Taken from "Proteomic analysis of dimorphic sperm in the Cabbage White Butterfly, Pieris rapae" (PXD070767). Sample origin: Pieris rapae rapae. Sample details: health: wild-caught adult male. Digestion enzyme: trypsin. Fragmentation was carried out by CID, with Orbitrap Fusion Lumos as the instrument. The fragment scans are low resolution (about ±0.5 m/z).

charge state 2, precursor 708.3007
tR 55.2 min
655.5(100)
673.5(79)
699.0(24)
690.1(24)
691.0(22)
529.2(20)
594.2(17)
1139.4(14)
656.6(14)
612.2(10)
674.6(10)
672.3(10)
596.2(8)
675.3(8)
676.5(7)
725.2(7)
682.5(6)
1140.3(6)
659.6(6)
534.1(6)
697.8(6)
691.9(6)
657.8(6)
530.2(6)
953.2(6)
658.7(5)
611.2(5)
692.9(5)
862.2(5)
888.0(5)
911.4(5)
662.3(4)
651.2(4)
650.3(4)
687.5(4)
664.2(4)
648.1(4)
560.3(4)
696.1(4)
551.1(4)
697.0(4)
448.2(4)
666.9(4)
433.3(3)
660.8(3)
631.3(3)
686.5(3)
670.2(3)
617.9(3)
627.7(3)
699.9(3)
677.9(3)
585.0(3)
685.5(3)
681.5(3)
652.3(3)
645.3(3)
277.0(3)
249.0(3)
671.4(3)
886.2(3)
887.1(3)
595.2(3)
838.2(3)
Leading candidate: FEGEDLEYEER
Probability correct: 0.99
Modified residues: none
Monoisotopic mass: 1414.5889 Da
Precursor error: -1.4 ppm
Backbone bonds with an ion: 6 of 10
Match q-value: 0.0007
Observed mass: 1414.587 Da
Residues the ladder does not order: F1-E2, G3-E4, E9-R11
Explained peaks: 699.0 precursor-H2O++; 1139.4 y9+; 596.2 y4+; 725.2 y5+; 1140.3 y9+ M+1; 953.2 y7+; 433.3 y3+; 277.0 b2+; 249.0 a2+; 838.2 y6+